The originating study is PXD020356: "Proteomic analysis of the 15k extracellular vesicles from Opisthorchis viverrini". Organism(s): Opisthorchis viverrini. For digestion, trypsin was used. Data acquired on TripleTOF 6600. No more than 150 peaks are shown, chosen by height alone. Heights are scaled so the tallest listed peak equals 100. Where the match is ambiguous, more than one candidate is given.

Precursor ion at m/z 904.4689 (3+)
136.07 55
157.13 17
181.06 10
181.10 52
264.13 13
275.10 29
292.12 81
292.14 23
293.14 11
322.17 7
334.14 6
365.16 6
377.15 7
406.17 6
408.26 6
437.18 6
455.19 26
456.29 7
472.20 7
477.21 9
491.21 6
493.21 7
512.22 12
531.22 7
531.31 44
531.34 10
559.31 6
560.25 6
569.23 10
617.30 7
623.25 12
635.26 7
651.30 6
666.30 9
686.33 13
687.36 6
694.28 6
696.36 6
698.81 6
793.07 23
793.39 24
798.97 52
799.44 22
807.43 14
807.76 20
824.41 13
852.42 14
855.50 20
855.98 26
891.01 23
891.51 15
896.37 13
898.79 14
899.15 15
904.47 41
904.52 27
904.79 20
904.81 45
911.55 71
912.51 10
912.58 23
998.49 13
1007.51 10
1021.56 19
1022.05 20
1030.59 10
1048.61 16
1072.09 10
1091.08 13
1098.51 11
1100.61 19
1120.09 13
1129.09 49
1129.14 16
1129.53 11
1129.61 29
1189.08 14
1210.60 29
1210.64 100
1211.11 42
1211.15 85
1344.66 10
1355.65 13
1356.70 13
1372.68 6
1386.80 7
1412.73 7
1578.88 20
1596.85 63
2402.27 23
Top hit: YQYGGTNFALPSINHHPGLIPSTVK
Reliability: 90%
Modified residues: none | Error: -0.7 ppm | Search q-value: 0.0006 | Protein's organism: Opisthorchis viverrini | Observed mass: 2710.385 Da | Order not fixed by the main ion series: Y1-Q2, N7-F8, L10-H15, P17-I20, P21-K25
Annotation: imm(Y) 136.07, a2 264.13, b2-NH3 275.10, b2 292.12, HPG internal 292.14, QYGG internal 406.17, b3-H2O 437.18, b3 455.19, b4 512.22, y5 531.31, b5 569.23, y23+++ 807.43, y23+++ M+1 807.76, y16++ 855.50, y17++ 891.01, y17++ M+1 891.51, precursor-NH3+++ 898.79, precursor+++ 904.47, precursor+++ M+1 904.81, y9 911.55, y19++ 1021.56, y10-H2O 1030.59, y10 1048.61, y20++ 1072.09, y21++ 1100.61, y22-H2O++ 1120.09, y22++ 1129.09, y23++ 1210.64, y23++ M+1 1211.15, y15-H2O 1578.88, y23-H2O 2402.27